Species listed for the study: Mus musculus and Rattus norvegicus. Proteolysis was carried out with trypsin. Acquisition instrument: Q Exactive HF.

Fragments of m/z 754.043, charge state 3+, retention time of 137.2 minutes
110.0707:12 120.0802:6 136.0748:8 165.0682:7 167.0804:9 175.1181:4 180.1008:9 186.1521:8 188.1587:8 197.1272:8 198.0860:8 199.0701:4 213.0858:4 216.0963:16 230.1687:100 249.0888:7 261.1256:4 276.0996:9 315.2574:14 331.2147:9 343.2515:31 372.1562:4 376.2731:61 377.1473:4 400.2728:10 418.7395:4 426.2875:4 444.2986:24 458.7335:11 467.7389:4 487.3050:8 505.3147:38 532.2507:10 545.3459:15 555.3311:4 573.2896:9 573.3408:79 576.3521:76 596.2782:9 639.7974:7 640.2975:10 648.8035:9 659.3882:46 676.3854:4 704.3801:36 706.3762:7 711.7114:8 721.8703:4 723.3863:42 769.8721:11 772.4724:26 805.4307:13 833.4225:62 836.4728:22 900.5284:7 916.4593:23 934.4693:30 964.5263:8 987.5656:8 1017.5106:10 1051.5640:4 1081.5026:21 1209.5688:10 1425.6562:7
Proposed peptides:
1) [TMT6plex]-LTEMETM[Oxidation]QSQLM[Oxidation]AEK[TMT6plex], probability 99%
Monoisotopic mass: 2259.1202 Da
Matched intensity: 81%
Bond coverage: 14 of 14
Observed mass: 2259.107 Da
Order not fixed by the main ion series: none
Peak annotations:
* 198.0860 = QS-H2O internal
* 216.0963 = QS internal
* 230.1687 = cleaved tag
* 249.0888 = TM[Oxidation] internal
* 261.1256 = LM[Oxidation] internal
* 276.0996 = M[Oxidation]Q internal
* 315.2574 = a1
* 343.2515 = b1
* 376.2731 = y1
* 377.1473 = TM[Oxidation]Q internal
* 418.7395 = y5^2+
* 426.2875 = b2-H2O
* 444.2986 = b2
* 487.3050 = y2-H2O
* 505.3147 = y2
* 545.3459 = a3
* 555.3311 = b3-H2O
* 573.3408 = b3
* 576.3521 = y3
* 659.3882 = y4-CH4SO
* 676.3854 = a4
* 704.3801 = b4
* 723.3863 = y4
* 769.8721 = y11-H2O^2+
* 772.4724 = y5-CH4SO
* 805.4307 = a5
* 833.4225 = b5
* 836.4728 = y5
* 900.5284 = y6-CH4SO
* 916.4593 = b6-H2O
* 934.4693 = b6
* 964.5263 = y6
* 987.5656 = y7-CH4SO
* 1017.5106 = b7-CH4SO
* 1051.5640 = y7
* 1081.5026 = b7
* 1209.5688 = b8